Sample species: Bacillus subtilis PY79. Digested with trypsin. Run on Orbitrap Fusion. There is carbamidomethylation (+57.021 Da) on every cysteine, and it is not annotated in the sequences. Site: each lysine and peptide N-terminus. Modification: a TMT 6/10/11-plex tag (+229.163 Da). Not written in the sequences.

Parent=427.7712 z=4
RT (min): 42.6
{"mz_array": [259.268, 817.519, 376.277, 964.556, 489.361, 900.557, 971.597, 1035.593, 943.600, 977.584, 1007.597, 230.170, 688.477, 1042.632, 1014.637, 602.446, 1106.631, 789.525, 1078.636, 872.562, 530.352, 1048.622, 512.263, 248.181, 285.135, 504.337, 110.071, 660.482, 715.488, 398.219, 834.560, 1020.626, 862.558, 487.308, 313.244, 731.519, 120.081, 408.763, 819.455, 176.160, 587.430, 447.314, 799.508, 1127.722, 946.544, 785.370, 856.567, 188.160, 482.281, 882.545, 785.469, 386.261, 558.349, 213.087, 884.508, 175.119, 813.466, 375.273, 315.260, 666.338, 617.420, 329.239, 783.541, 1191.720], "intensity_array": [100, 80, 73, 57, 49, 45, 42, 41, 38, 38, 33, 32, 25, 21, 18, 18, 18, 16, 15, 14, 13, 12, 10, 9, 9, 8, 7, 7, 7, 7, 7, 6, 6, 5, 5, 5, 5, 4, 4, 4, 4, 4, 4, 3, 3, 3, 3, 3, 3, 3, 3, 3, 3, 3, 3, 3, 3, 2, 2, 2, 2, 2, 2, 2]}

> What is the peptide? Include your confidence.
TKEM[+15.9949]AAILK
Estimated confidence: almost certain

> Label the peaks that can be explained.
m/z 230.170: whole tag
m/z 376.277: y1
m/z 489.361: y2
m/z 602.446: y3
m/z 660.482: a2
m/z 688.477: b2
m/z 789.525: a3
m/z 799.508: b3-H2O
m/z 817.519: b3
m/z 900.557: b4-CH4SO
m/z 946.544: b4-H2O
m/z 964.556: b4
m/z 971.597: b5-CH4SO
m/z 1007.597: a5
m/z 1035.593: b5
m/z 1042.632: b6-CH4SO
m/z 1078.636: a6
m/z 1106.631: b6